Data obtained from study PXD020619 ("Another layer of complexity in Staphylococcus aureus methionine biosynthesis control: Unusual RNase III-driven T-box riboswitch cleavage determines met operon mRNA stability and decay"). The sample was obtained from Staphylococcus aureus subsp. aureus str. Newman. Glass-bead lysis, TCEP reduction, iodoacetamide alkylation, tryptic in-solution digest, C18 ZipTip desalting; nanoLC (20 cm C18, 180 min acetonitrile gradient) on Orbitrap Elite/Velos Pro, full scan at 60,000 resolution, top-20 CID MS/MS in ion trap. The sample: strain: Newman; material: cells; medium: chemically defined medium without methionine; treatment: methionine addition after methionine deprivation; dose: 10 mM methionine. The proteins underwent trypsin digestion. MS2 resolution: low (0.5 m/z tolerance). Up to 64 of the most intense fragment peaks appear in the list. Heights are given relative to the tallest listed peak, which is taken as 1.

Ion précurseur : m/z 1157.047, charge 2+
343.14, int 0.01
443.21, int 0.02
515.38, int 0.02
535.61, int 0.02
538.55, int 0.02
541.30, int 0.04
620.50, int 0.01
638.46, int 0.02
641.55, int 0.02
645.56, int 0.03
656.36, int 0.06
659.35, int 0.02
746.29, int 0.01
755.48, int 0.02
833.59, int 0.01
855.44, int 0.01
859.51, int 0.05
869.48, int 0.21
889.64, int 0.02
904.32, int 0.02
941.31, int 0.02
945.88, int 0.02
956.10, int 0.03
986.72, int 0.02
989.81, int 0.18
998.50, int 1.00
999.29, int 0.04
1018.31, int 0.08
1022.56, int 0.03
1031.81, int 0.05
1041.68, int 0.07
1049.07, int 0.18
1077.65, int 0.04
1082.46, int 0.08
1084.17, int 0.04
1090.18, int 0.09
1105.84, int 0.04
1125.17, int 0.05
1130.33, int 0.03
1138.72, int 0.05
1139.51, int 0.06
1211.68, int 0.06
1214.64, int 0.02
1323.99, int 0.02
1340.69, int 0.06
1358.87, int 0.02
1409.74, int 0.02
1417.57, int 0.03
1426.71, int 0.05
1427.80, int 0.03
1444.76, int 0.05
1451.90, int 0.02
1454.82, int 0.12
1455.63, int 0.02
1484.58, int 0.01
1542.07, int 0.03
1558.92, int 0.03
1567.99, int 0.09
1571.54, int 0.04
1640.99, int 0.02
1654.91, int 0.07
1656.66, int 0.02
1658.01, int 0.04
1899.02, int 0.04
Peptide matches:
1. SETPPFSINEENVNVDENIR(+10) 0.99
Chemical formula: C91[13C]6H151N23[15N]4O38; Theoretical neutral mass: 2312.0796 Da; Source protein: Aspartate--tRNA ligase (aspS, A6QHH2); Taxon: Staphylococcus aureus; Precursor neutral mass: 2312.079 Da
Assigned peaks: y(4)+ = 541.30, y(5)+ = 656.36, y(6)+ = 755.48, y(7)+ = 869.48, y(9)+ = 1082.46, y(10)+ = 1211.68, y(11)+ = 1340.69, y(12)+ = 1454.82, y(13)+ = 1567.99, y(14)+ = 1654.91, y(16)+ = 1899.02, y(17)++ = 998.50, y(18)++ = 1049.07, b(6)+ = 659.35, b(8)+ = 859.51, b(13)+ = 1444.76, b(14)+ = 1558.92, b(15)+ = 1658.01, y(17)-H2O++ = 989.81, b(11)-NH3+ = 1214.64, b(13)-H2O+ = 1426.71, y(12)+ isotope = 1455.63